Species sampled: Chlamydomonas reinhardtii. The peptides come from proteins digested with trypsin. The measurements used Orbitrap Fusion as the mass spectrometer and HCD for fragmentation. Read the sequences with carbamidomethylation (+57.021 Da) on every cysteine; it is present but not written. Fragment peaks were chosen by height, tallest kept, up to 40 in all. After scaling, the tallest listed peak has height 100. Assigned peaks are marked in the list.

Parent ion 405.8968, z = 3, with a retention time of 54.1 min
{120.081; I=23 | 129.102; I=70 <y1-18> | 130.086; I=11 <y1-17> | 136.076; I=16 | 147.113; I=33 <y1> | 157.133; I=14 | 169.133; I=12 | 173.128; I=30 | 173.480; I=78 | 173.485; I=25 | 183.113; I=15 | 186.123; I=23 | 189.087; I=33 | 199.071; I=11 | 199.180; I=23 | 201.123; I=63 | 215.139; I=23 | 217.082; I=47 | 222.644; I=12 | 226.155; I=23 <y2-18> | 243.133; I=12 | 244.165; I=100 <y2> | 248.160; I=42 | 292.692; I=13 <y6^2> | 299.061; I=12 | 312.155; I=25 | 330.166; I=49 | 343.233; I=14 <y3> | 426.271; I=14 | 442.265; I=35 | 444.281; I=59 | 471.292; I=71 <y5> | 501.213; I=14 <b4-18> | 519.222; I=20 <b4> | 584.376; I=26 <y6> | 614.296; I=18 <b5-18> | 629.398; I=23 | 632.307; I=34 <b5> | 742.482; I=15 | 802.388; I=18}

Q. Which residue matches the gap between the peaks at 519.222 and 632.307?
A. The interval measures 113.085 and matches leucine or isoleucine (L/I), residue mass 113.084.

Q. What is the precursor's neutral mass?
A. Using (m/z − 1.00728) × 3, the mass is 1214.669 Da.

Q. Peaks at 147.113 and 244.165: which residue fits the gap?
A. Taking the difference yields 97.052, in agreement with proline (P), residue mass 97.053.

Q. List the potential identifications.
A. KCETIIGAVPK 0.99

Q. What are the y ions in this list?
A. y1, y2, y3, y5 and y6.

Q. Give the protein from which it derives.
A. Thioredoxin M-type, chloroplastic (TRXM, P23400), residues 118 to 128.

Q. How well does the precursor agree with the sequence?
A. Calculated m/z 405.8970 implies an error of -0.6 ppm.

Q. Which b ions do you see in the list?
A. b4 and b5.